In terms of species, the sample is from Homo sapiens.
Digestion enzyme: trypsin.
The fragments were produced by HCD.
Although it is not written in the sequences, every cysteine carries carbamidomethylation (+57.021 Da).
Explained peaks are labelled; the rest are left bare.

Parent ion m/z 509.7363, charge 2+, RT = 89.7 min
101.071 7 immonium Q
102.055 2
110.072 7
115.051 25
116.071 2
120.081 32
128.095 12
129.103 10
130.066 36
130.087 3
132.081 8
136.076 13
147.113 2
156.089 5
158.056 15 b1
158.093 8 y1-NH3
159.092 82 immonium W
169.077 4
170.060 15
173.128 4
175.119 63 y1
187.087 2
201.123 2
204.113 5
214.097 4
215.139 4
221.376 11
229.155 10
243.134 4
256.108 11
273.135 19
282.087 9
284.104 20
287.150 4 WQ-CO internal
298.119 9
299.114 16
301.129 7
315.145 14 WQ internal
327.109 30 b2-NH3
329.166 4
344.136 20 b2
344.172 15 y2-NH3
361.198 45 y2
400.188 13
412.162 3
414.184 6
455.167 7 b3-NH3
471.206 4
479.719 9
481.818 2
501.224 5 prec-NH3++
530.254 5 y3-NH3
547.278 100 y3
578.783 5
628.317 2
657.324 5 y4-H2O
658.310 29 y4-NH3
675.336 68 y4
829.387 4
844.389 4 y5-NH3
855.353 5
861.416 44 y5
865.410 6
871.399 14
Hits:
1. [Carbamyl]-NWQWWR, 0.99
Chemical formula: C49H59N15O10
Monoisotopic mass: 1017.4569 Da
Precursor error: +1.1 ppm
Bonds covered: 5 of 5
Precursor neutral mass: 1017.458 Da
Residues the ladder does not order: none